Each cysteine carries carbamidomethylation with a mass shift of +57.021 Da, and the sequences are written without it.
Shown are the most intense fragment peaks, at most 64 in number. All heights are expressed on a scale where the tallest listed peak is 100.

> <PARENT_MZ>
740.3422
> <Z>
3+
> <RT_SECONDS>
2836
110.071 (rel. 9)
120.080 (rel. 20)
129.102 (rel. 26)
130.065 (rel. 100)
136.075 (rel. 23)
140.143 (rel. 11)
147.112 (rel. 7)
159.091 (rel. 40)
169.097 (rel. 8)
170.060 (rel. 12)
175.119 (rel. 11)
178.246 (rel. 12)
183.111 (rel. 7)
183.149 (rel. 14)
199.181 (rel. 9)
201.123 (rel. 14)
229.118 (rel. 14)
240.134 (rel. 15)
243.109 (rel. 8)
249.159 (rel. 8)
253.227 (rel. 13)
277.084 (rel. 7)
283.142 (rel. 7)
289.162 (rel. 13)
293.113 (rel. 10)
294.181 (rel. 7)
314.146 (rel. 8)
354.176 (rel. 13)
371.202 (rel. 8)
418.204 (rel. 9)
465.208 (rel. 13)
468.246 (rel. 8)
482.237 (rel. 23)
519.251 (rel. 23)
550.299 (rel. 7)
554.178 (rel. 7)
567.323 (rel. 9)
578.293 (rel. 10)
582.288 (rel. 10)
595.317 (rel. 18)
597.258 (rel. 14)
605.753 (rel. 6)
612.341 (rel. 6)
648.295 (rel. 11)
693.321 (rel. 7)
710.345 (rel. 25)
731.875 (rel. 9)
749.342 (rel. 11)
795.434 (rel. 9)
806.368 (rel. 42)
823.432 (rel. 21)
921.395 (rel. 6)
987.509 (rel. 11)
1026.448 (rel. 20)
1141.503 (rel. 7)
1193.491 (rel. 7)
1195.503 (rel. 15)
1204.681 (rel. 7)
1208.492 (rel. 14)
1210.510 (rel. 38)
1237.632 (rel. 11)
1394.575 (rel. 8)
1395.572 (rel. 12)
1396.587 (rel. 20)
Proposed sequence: IDPAANQIWWGYQADGEER (0.90)
Calculated monoisotopic mass: 2218.0079 Da
Mass error: -1.4 ppm
Intensity explained: 35%
Cleavages seen: 7 of 18
Order not shown by the fragments: I1-D2, P3-A5, W10-E18
Peak annotations: 136.075 Imm-Y | 159.091 Imm-W | 175.119 y1 | 201.123 a2 | 229.118 b2 | 240.134 internal PAA | 314.146 internal ANQ | 354.176 internal PAAN | 468.246 b5 | 482.237 internal PAANQ | 582.288 b6 | 595.317 internal PAANQI | 605.753 y10^2+ | 693.321 b7-17 | 710.345 b7 | 795.434 a8 | 823.432 b8 | 1193.491 y10-17 | 1210.510 y10 | 1396.587 y11

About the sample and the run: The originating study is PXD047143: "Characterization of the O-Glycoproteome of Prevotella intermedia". The sample analysed here came from Prevotella intermedia ATCC 25611 = DSM 20706. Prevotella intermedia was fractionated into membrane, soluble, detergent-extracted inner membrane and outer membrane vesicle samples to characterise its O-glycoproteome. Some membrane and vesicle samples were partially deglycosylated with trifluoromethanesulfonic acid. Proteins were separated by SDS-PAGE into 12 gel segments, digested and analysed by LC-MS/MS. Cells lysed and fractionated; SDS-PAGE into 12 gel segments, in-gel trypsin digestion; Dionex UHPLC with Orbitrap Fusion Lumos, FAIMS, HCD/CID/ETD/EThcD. Conditions of this sample: strain: ATCC 25611. Proteins were cut into peptides with trypsin. What were the spectra measured on? Orbitrap Fusion Lumos.